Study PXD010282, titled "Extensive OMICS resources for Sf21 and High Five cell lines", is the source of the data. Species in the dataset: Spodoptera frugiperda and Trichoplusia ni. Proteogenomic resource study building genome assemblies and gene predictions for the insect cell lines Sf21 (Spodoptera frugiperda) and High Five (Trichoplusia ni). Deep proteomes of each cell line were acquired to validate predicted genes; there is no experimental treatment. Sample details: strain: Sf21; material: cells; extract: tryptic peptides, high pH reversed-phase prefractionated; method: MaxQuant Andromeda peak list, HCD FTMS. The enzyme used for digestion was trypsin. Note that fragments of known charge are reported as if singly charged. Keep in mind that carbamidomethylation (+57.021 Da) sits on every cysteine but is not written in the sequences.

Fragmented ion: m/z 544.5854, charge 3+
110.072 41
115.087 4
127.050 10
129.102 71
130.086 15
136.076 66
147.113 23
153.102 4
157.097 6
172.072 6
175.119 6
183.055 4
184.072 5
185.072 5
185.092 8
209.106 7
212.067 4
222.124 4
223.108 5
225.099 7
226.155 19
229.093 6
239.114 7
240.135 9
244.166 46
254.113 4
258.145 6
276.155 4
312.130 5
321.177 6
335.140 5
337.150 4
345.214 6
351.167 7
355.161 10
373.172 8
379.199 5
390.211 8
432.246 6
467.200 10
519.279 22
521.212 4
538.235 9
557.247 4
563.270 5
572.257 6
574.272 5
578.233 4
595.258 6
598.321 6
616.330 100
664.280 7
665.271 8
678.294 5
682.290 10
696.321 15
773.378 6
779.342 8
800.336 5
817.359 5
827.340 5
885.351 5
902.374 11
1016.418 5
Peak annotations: 110.072: immonium H, 129.102: y1-H2O, 130.086: y1-NH3, 136.076: immonium Y, 147.113: y1, 157.097: int(PS-CO), 172.072: int(GN), 185.092: int(PS), 209.106: int(HA), 212.067: b2-NH3, 225.099: b4-H2O++, 226.155: y2-H2O, 229.093: b2, 239.114: int(TH), 244.166: y2, 312.130: b3-H2O, 345.214: y3, 373.172: int(PSST), 432.246: y4, 467.200: b4, 519.279: y5, 521.212: b5-NH3, 538.235: b5, 574.272: y12-H2O++, 578.233: b6-NH3, 595.258: b6, 598.321: y6-H2O, 616.330: y6, 664.280: b7-H2O, 665.271: b7-NH3, 682.290: b7, 827.340: b8-H2O, 885.351: b9-NH3, 902.374: b9, 1016.418: b10
Best hit: NNTHAGSYGNPSSTPK
Certainty: 0.99
Modifications: none | Molecular formula: C67H102N22O26 | Theoretical neutral mass: 1630.7336 Da | Matched intensity: 77% | Backbone bonds with an ion: 12 of 15 | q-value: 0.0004 | Order not shown by the fragments: T3-H4, Y8-G9